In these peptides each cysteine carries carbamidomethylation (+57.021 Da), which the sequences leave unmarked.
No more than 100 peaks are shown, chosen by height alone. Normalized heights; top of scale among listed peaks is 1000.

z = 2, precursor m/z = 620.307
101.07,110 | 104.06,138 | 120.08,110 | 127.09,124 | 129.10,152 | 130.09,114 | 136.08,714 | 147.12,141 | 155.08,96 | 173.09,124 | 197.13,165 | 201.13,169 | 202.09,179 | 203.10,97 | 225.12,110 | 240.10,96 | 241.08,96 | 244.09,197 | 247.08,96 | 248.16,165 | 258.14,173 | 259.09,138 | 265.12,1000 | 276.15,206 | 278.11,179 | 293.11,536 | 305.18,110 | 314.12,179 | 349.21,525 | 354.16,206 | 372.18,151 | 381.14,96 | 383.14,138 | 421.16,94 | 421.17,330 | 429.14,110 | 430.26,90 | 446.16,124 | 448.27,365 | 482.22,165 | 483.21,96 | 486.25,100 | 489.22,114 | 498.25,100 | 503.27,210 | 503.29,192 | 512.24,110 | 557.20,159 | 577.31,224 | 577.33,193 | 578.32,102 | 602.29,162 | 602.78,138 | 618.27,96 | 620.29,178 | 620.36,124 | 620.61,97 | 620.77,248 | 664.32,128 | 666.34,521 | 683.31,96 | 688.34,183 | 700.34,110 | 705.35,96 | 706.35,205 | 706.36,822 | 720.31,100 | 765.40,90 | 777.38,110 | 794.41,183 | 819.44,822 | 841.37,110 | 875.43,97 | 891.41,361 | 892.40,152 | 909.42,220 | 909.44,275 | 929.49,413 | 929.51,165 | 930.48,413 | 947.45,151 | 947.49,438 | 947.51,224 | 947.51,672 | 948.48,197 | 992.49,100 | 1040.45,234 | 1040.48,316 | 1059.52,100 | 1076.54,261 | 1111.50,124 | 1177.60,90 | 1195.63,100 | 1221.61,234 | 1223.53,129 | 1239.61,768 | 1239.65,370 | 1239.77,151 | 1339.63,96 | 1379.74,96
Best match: YEQLEEVTTK, 0.99
Theoretical neutral mass: 1238.6030 Da
Backbone bonds with an ion: 9 of 9
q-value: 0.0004
Neutral mass: 1238.599 Da
Stretches of unproven order: none
Annotated peaks: a2+ (265.12), y7+ (819.44), y6+ (706.36), precursor+ (1239.61), imm Y (136.08), b2+ (293.11), y3+ (349.21), y8-H2O+ (929.49), y4+ (448.27), b7+ (891.41), b3+ (421.17), y9+ (1076.54), y8+ (947.51), y5+ (577.33), y6-H2O+ (688.34), y2+ (248.16), y1-H2O+ (129.10), y1+ (147.12), imm Q (101.07), y9-NH3+ (1059.52), y4-H2O+ (430.26)

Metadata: Organism of origin: Taenia hydatigena. Protease used: trypsin. The peptides were measured on TripleTOF 5600.